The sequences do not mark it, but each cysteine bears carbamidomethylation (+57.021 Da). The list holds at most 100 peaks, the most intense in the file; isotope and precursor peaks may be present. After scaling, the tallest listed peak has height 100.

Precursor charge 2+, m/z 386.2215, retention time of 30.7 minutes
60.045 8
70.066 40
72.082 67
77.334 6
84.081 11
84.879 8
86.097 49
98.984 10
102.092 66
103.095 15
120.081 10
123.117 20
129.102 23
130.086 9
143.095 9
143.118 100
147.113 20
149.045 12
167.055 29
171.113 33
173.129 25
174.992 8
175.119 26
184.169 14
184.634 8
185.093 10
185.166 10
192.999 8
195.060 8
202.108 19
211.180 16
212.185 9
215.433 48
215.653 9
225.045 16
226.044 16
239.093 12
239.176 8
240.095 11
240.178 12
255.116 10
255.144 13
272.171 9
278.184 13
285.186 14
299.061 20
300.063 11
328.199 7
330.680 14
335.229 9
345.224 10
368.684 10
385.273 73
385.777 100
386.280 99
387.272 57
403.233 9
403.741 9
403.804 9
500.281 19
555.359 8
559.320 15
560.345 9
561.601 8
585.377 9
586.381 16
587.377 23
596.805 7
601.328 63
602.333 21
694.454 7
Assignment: AVTDLPR (0.65); other (0.35)
Neutral mass: 770.428 Da
Annotated peaks: {"175.119": "y1", "272.171": "y2", "601.328": "y5", "171.113": "b2", "255.144": "y2-NH3", "143.118": "a2", "70.066": "imm(P)", "72.082": "imm(V)", "86.097": "imm(L/I)", "602.333": "y5 isotope"}

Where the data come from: The sample analysed here came from Saccharomyces cerevisiae. The proteins underwent trypsin digestion. Instrument: Q Exactive HF-X, HCD.